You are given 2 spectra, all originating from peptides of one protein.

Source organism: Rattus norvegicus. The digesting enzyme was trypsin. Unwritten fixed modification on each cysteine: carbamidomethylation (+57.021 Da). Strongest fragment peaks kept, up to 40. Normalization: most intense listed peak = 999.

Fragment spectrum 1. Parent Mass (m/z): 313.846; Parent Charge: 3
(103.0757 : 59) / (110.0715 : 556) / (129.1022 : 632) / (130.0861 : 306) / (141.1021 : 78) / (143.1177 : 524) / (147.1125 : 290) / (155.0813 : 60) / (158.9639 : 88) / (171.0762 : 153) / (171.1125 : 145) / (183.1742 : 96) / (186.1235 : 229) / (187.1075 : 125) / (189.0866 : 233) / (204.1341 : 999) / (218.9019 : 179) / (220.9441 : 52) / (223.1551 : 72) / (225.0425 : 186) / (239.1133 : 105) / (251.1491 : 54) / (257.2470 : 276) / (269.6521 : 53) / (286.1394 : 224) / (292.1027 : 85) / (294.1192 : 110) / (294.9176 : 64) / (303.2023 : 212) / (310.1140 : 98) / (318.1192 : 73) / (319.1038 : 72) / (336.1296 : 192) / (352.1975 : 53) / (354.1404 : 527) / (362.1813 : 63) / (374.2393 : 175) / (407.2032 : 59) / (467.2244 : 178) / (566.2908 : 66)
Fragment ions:
| m/z | ion |
|---|---|
| 147.11 | y1 |
| 204.13 | y2 |
| 303.20 | y3 |
| 374.24 | y4 |
| 354.14 | b3 |
| 467.22 | b4 |
| 566.29 | b5 |
| 129.10 | y1-H2O |
| 130.09 | y1-NH3 |
| 186.12 | y2-H2O |
| 187.11 | y2-NH3 |
| 336.13 | b3-H2O |
| 189.09 | a2 |
| 143.12 | internal-VA-CO |
| 171.11 | internal-VA |
| 223.16 | internal-HL-CO |
| 239.11 | internal-TH |
| 251.15 | internal-HL |
| 352.20 | internal-THL |
| 110.07 | immonium H |
Best candidate: DTHLVAVGK
Probability correct: 99%

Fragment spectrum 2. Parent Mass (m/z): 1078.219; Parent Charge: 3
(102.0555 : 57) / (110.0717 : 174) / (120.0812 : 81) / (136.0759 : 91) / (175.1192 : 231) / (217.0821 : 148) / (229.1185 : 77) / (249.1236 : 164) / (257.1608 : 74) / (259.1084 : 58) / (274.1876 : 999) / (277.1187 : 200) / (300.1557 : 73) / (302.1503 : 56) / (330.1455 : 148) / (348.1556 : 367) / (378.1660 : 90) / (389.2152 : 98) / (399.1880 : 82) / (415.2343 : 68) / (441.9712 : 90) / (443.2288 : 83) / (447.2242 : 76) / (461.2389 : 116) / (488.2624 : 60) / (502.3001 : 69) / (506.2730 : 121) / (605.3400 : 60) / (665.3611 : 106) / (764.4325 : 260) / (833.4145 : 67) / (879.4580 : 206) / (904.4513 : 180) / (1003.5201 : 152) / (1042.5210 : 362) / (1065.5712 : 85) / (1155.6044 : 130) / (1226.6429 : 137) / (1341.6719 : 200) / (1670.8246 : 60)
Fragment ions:
| m/z | ion |
|---|---|
| 175.12 | y1 |
| 274.19 | y2 |
| 389.22 | y3 |
| 502.30 | y4 |
| 665.36 | y5 |
| 764.43 | y6 |
| 879.46 | y7 |
| 1042.52 | y8 |
| 1155.60 | y9 |
| 1226.64 | y10 |
| 1341.67 | y11 |
| 1670.82 | y14 |
| 277.12 | b2 |
| 348.16 | b3 |
| 461.24 | b4 |
| 1065.57 | b10 |
| 257.16 | y2-NH3 |
| 259.11 | b2-H2O |
| 330.15 | b3-H2O |
| 443.23 | b4-H2O |
| 102.06 | a1 |
| 249.12 | a2 |
| 217.08 | internal-SE |
| 229.12 | internal-ID |
| 300.16 | internal-EAV |
| 378.17 | internal-YDV |
| 399.19 | internal-APTE |
| 506.27 | internal-PLHSA |
| 110.07 | immonium H |
| 120.08 | immonium F |
| 136.08 | immonium Y |
Best candidate: EFAIVPLHSAPTEAVSEIDALYDVYLDVR
Probability correct: 99%

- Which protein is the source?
  Deoxyribonuclease-1 (Dnase1, P21704).

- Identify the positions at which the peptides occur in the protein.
  DTHLVAVGK (64-72), EFAIVPLHSAPTEAVSEIDALYDVYLDVR (149-177).

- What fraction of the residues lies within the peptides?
  13% (38 of 284 residues).